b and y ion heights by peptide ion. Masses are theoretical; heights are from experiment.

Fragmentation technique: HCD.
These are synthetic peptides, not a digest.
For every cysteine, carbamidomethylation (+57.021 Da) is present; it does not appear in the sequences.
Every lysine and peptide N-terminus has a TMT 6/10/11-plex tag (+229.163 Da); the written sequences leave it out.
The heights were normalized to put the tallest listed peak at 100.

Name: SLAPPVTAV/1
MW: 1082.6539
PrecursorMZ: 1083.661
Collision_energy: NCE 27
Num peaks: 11
317.202 3 b1
430.286 13 b2
486.292 2 y5
501.323 74 b3
583.345 100 y6
598.376 9 b4
654.382 5 y7
767.466 1 y8
794.497 16 b6
895.545 15 b7
966.582 10 b8

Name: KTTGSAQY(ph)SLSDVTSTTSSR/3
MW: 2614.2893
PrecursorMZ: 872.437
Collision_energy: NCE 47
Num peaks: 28
175.119 61 y1
262.151 18 y2
294.218 8 b1++
344.742 13 b2++
349.183 19 y3
395.265 24 b3++
423.776 38 b4++
450.231 19 y4
467.292 79 b5++
502.811 55 b6++
551.278 16 y5
566.840 100 b7++
587.428 31 b1
638.310 27 y6
688.355 13 b8++
688.476 8 b2
731.871 6 b9++
739.358 33 y7
789.523 8 b3
838.427 49 y8
846.545 15 b4
933.577 20 b5
953.453 15 y9
1004.614 16 b6
1040.485 28 y10
1132.673 6 b7
1153.570 7 y11
1240.602 10 y12

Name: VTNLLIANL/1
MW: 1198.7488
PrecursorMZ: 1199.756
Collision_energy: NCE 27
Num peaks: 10
329.239 10 b1
430.286 6 b2
544.329 12 b3
656.434 1 y6
657.413 40 b4
770.497 90 b5
871.525 1 y8
883.581 100 b6
954.619 58 b7
1068.661 25 b8

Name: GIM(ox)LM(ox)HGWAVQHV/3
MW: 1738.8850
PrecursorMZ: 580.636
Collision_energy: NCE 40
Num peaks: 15
118.086 4 y1
255.145 100 y2
287.192 9 b1
383.204 6 y3
400.276 48 b2
472.748 8 b6++
482.272 53 y4
501.259 33 b7++
547.311 51 b3
594.299 21 b8++
629.817 35 b9++
660.395 45 b4
739.389 8 y6
796.410 13 y7
807.431 13 b5

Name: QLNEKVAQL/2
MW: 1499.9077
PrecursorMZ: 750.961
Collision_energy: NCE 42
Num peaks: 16
132.102 1 y1
260.160 2 y2
358.229 100 b1
471.313 30 b2
536.332 52 b5++
585.356 30 b3
585.866 30 b6++
621.385 20 b7++
685.414 9 b8++
714.398 36 b4
787.524 8 y5
916.567 12 y6
1030.609 7 y7
1071.656 3 b5
1143.693 6 y8
1170.725 1 b6

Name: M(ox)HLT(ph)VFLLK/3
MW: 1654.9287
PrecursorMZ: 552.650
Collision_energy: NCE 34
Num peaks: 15
257.636 10 b2++
301.726 2 y3++
314.178 9 b3++
376.276 68 y1
377.206 2 b1
404.685 19 b4++
454.219 6 b5++
489.360 100 y2
514.265 36 b2
527.753 13 b6++
584.295 2 b7++
602.444 53 y3
627.349 7 b3
749.512 36 y4
848.581 6 y5

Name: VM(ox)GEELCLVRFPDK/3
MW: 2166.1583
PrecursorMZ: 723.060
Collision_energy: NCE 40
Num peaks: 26
294.681 7 y3++
329.239 33 b1
368.216 2 y4++
376.276 100 y1
446.266 4 y5++
476.274 2 b2
491.303 8 y2
552.342 4 y7++
588.355 56 y3
632.358 3 y8++
662.338 4 b4
688.900 11 y9++
735.424 33 y4
753.421 5 y10++
791.381 10 b5
817.942 4 y11++
838.939 2 b12++
846.453 13 y12++
891.525 4 y5
904.465 9 b6
990.593 3 y6
1064.495 5 b7
1103.677 16 y7
1177.579 2 b8
1263.708 2 y8
1791.897 6 b13

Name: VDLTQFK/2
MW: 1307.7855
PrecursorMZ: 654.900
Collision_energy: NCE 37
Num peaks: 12
329.239 31 b1
376.276 35 y1
444.266 100 b2
523.344 35 y2
557.350 25 b3
651.403 23 y3
658.397 25 b4
752.450 29 y4
786.456 29 b5
865.534 35 y5
933.524 12 b6
980.561 29 y6

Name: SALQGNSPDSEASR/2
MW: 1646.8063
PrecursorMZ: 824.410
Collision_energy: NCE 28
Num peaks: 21
175.119 12 y1
262.151 4 y2
317.202 14 b1
333.188 20 y3
388.239 19 b2
462.231 3 y4
501.323 30 b3
549.263 100 y5
629.382 33 b4
686.403 6 b5
761.342 12 y7
800.446 14 b6
848.374 6 y8
887.478 18 b7
962.417 3 y9
1019.439 18 y10
1099.558 37 b9
1147.497 9 y11
1260.582 6 y12
1315.633 5 b11
1331.619 3 y13

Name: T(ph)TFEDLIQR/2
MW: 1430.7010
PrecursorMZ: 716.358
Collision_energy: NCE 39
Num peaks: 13
175.119 64 y1
303.178 11 y2
411.184 10 b1
416.262 11 y3
529.346 100 y4
644.373 26 y5
659.300 2 b3
773.415 11 y6
788.343 3 b4
903.370 18 b5
920.484 15 y7
1016.454 8 b6
1021.531 27 y8

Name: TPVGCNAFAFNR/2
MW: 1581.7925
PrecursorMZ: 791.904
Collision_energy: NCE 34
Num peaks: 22
175.119 23 y1
289.162 5 y2
331.218 100 b1
436.230 5 y3
507.267 8 y4
527.339 13 b3
584.361 5 b4
626.798 10 y11++
654.336 6 y5
725.373 7 y6
744.391 4 b5
839.416 5 y7
858.434 6 b6
929.471 12 b7
999.447 4 y8
1056.468 18 y9
1076.540 6 b8
1147.577 6 b9
1155.536 5 y10
1252.589 61 y11
1294.645 2 b10
1408.688 3 b11

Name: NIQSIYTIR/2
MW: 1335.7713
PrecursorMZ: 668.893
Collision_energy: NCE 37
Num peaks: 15
175.119 100 y1
288.203 13 y2
344.213 43 b1
389.251 6 y3
457.297 21 b2
552.314 7 y4
585.356 26 b3
665.398 5 y5
672.388 51 b4
752.430 13 y6
785.472 39 b5
880.489 20 y7
948.535 22 b6
993.573 25 y8
1049.583 18 b7